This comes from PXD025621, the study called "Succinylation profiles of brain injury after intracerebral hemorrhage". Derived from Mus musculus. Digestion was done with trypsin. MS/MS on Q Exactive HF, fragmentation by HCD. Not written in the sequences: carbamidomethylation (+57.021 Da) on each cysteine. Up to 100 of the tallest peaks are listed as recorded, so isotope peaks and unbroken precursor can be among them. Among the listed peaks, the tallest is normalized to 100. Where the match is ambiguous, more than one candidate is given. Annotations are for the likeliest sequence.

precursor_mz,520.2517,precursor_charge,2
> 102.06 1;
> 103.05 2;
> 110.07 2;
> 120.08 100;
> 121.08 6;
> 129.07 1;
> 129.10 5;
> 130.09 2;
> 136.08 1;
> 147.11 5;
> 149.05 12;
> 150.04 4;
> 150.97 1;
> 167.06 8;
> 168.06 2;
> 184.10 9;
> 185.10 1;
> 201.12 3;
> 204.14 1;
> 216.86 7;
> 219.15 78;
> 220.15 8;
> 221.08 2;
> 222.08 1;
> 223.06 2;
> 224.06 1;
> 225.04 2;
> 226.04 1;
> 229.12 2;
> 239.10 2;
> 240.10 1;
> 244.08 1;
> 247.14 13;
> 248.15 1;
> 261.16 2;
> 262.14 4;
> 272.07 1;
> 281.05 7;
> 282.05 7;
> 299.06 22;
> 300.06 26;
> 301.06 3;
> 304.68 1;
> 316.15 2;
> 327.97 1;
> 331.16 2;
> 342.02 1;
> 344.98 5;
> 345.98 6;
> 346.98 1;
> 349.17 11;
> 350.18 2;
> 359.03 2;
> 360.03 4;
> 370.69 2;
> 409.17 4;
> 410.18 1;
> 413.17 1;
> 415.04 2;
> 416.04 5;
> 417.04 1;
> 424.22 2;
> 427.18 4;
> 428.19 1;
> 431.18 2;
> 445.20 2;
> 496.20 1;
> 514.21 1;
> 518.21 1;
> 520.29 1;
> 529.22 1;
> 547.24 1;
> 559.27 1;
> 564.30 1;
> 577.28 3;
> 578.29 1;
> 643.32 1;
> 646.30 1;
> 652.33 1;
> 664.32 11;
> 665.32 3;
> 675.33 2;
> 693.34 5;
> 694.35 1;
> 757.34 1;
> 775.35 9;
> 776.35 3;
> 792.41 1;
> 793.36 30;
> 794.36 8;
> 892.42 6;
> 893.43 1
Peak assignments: 102.06 = imm. E, 120.08 = imm. F, 121.08 = imm. F+i, 129.10 = y1-18, 130.09 = y1-17, 147.11 = y1, 201.12 = internal VE-28, 219.15 = a2, 220.15 = a2+i, 229.12 = internal VE, 247.14 = b2, 248.15 = b2+i, 262.14 = y2, 316.15 = internal SK[Succinyl], 331.16 = y3-18, 349.17 = y3, 350.18 = y3+i, 413.17 = internal K[Succinyl]SD-18, 427.18 = internal ESK[Succinyl]-18, 428.19 = internal ESK[Succinyl]-18+i, 431.18 = internal K[Succinyl]SD, 445.20 = internal ESK[Succinyl], 518.21 = internal SK[Succinyl]SD, 559.27 = y4-18, 577.28 = y4, 578.29 = y4+i, 646.30 = y5-18, 664.32 = y5, 665.32 = y5+i, 775.35 = y6-18, 776.35 = y6-18+i, 793.36 = y6, 794.36 = y6+i, 892.42 = y7, 893.43 = y7+i
Suggested sequence: FVESK[Succinyl]SDK (99%)
Calculated monoisotopic mass: 1038.4870 Da; Precursor mass error: +1.8 ppm; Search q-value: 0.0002; Protein match: Methylmalonate-semialdehyde/malonate-semialdehyde dehydrogenase [acylating], mitochondrial (Aldh6a1, Q9EQ20); Species: Mus musculus; Measured neutral mass: 1038.489 Da